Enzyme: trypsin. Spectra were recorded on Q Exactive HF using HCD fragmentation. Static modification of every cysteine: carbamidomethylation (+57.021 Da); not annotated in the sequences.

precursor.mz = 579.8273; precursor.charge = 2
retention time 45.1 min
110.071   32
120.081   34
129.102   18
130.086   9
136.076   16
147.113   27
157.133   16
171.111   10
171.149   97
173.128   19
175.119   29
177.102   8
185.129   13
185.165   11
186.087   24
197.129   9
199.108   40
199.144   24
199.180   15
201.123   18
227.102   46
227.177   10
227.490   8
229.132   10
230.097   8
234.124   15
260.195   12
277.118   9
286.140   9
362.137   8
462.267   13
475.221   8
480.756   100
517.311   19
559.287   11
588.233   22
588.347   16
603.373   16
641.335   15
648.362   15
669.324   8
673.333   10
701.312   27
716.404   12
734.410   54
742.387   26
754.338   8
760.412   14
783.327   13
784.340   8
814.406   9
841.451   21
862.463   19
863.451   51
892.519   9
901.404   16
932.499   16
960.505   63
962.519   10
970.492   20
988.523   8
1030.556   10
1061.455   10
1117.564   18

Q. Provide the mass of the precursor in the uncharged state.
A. 1157.640 Da, which is the difference m/z − 1.00728 multiplied by 2.

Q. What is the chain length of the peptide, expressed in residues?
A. It has 10 residues.

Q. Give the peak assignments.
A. y1-H2O at 129.102 | y1-NH3 at 130.086 | y1 at 147.113 | a2 at 171.149 | b2 at 199.144 | y2 at 260.195 | int. EMT at 362.137 | int. MTEL at 475.221 | y8++ at 480.756 | int. PEMTE at 588.233 | y5 at 603.373 | int. PEMTEL at 701.312 | y6-H2O at 716.404 | y6 at 734.410 | y7 at 863.451 | y8 at 960.505

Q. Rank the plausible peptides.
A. VVPEMTELLK, 99%